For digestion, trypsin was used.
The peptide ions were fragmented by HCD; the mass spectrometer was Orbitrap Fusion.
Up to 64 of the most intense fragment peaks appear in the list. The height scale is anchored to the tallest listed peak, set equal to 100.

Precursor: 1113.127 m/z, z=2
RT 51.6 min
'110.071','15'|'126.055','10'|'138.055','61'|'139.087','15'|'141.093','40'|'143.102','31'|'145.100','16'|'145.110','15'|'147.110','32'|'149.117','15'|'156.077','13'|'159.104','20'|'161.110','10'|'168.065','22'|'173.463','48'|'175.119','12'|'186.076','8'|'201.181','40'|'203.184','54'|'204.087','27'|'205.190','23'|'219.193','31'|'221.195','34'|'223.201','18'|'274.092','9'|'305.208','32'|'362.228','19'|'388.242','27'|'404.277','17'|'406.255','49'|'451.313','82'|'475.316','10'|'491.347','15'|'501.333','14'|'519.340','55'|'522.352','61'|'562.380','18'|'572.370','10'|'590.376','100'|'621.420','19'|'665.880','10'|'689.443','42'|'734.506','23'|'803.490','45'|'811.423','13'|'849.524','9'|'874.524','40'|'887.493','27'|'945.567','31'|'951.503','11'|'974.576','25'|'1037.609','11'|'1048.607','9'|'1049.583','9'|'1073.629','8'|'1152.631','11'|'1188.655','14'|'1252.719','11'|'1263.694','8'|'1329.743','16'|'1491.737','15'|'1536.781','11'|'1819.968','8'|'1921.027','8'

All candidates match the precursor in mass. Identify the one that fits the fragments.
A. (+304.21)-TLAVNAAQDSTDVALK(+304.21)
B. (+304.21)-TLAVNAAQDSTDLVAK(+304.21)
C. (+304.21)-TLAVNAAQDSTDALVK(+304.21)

B, that is, (+304.21)-TLAVNAAQDSTDLVAK(+304.21). Matched fragment ions of the b and y series: 15 for A, 17 for B and 15 for C.

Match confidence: 99%
What each peak is: 305.208 = cleaved tag; 406.255 = b(1)+; 451.313 = y(1)+; 491.347 = a(2)+; 501.333 = b(2)-H2O+; 519.340 = b(2)+; 522.352 = y(2)+; 562.380 = a(3)+; 572.370 = b(3)-H2O+; 590.376 = b(3)+; 621.420 = y(3)+; 689.443 = b(4)+; 734.506 = y(4)+; 803.490 = b(5)+; 849.524 = y(5)+; 874.524 = b(6)+; 945.567 = b(7)+; 1037.609 = y(7)+; 1073.629 = b(8)+; 1152.631 = y(8)+; 1188.655 = b(9)+; 1491.737 = b(12)+; 1536.781 = y(12)+; 1819.968 = y(15)+